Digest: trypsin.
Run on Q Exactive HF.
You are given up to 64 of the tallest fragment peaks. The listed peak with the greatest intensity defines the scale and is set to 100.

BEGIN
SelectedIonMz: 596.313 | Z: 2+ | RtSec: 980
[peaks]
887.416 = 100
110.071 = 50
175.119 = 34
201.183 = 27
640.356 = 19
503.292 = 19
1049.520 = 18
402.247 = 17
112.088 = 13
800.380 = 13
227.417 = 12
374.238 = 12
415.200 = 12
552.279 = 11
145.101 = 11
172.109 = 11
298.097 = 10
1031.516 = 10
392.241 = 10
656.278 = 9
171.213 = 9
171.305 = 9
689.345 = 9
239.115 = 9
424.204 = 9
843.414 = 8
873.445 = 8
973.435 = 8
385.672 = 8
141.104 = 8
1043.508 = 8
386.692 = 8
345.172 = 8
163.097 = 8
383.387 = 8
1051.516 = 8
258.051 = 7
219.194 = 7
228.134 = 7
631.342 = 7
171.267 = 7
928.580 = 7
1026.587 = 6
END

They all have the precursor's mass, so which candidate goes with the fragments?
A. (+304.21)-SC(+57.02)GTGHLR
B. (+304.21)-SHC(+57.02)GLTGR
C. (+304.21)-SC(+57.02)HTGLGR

Choose C, (+304.21)-SC(+57.02)HTGLGR. Compare the matched b and y ions: 5 for A, 5 for B and 9 for C.

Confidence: firm
Marked peaks: 175.119 [y1 +R]; 402.247 [y4 +GLG]; 503.292 [y5 +T]; 640.356 [y6 +H]; 800.380 [y7 +C(+57.02)]; 392.241 [b1 +(+304.21)-S]; 552.279 [b2 +C(+57.02)]; 689.345 [b3 +H]; 424.204 [b5^2 +TG]; 386.692 [b4-H2O^2]; 415.200 [b5-H2O^2]; 228.134 [int GLG]; 110.071 [imm. H]; 112.088 [imm. R-NH3]